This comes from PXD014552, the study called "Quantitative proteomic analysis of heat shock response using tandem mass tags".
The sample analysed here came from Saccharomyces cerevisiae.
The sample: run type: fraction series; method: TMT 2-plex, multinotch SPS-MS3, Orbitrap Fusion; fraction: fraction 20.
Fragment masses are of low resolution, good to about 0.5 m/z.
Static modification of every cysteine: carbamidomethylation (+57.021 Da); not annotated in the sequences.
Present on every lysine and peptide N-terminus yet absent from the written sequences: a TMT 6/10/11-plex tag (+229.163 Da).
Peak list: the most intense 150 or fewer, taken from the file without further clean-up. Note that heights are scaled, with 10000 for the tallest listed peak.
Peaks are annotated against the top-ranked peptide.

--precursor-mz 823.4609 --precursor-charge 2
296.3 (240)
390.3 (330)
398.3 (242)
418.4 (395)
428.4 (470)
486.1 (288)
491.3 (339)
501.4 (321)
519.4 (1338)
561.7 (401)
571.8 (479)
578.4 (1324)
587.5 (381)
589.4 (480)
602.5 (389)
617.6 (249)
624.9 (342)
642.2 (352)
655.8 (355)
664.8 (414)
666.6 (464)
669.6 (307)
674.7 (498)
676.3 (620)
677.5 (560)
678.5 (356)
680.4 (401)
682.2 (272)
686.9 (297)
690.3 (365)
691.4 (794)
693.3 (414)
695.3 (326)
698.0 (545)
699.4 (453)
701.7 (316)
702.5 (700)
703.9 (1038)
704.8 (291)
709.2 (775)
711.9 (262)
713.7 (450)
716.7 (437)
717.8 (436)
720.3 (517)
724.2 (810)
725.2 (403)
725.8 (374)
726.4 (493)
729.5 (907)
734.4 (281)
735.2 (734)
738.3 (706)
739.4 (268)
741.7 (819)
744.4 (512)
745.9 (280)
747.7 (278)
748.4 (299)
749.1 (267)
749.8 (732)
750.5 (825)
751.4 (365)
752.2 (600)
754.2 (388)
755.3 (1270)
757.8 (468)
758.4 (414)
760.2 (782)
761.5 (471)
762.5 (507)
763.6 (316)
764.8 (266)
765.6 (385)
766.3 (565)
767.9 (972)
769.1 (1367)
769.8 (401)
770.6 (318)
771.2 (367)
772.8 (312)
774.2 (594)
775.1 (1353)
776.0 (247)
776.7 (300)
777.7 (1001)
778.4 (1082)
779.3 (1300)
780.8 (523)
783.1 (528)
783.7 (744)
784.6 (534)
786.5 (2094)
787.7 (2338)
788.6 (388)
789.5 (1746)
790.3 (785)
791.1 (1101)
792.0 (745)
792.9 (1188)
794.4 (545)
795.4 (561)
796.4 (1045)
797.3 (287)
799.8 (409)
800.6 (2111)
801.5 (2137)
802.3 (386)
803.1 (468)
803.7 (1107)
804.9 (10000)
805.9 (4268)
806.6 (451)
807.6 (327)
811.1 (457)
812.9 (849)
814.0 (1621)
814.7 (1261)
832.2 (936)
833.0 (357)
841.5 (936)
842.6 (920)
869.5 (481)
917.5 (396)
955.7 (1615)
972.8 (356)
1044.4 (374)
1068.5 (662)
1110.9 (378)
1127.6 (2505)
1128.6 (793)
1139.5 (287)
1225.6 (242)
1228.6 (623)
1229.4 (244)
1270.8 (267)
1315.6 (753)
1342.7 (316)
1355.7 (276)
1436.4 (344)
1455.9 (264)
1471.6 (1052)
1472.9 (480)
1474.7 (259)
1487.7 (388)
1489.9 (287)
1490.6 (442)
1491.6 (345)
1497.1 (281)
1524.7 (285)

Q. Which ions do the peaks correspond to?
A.
- y(9), 1127.6
- y(6)-H2O, 786.5
- b(7), 955.7
- b(3), 519.4
- y(4), 578.4
- precursor-H2O^2+, 814.7
- b(11), 1471.6
- b(5), 729.5
- y(5), 691.4
- y(9) isotope, 1128.6
- y(7), 917.5
- a(3), 491.3
- a(2), 390.3
- b(3)-H2O, 501.4

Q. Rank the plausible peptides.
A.
1) TSTPLILICNER, probability 0.99

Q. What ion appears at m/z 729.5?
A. At m/z 729.5 the ion is b(5), which denotes the first 5 residues (TSTPL), charge 1+.